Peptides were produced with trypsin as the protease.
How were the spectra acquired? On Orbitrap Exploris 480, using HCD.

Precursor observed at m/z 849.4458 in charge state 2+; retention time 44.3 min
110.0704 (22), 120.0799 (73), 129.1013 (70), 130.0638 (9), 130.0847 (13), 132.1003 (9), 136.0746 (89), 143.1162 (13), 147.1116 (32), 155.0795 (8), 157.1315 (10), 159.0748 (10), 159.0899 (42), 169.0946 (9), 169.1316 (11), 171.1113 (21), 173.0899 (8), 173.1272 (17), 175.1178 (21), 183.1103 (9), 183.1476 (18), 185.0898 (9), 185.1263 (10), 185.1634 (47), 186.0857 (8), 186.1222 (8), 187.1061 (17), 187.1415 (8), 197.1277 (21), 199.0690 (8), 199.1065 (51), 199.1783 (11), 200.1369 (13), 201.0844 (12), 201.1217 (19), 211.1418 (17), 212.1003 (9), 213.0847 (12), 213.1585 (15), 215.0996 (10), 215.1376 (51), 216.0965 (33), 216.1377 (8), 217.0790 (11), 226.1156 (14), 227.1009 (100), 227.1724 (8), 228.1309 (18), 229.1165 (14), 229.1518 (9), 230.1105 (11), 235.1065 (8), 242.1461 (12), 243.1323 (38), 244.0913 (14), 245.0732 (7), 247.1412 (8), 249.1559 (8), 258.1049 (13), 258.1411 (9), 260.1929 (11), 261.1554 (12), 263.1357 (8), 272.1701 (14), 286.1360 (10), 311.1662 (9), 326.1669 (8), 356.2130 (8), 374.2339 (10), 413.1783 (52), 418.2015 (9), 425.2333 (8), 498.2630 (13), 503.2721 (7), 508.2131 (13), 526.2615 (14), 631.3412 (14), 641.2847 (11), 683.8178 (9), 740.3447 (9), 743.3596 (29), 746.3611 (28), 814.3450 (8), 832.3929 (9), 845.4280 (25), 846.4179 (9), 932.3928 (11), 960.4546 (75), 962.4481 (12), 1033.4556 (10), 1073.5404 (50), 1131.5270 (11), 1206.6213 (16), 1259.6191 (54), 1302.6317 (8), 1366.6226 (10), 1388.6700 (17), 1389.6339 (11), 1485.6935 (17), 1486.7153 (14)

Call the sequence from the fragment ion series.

The precursor has m/z 849.4458 and charge 2+, which gives a neutral mass of 1696.877 Da.

Starting from water plus a proton (19.018), the y series reads from the C-terminus:
y1 147.1116: +128.0938 = K
y2 260.1929: +113.0813 = L/I
y3 374.2339: +114.0410 = N
y4 503.2721: +129.0382 = E
y5 631.3412: +128.0691 = Q
y6 746.3611: +115.0199 = D
y7 845.4280: +99.0669 = V
y8 960.4546: +115.0266 = D
y9 1073.5404: +113.0858 = L/I
y10 1259.6191: +186.0787 = W
y11 1388.6700: +129.0509 = E
From the last y ion to the whole peptide (MH+): 309.21 = residues not identified by this step

Result: {309.21}EWLDVDQENLK, incomplete where a mass is shown. I and L are not distinguished.

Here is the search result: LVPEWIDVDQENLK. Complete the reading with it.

LVP accounts for the 309.21 gap (calc. 309.205).
Peptide mass: 1696.867 Da (calculated).

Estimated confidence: 99%
Assignments:
129.1013 → y1-H2O
130.0847 → y1-NH3
147.1116 → y1
159.0899 → Imm-W
185.1634 → a2
213.1585 → b2
260.1929 → y2
326.1669 → int VPE
374.2339 → y3
413.1783 → int PEW
503.2721 → y4
526.2615 → int PEWI
631.3412 → y5
641.2847 → int PEWID
743.3596 → y12 2+
746.3611 → y6
845.4280 → y7
960.4546 → y8
1073.5404 → y9
1259.6191 → y10
1388.6700 → y11
1485.6935 → y12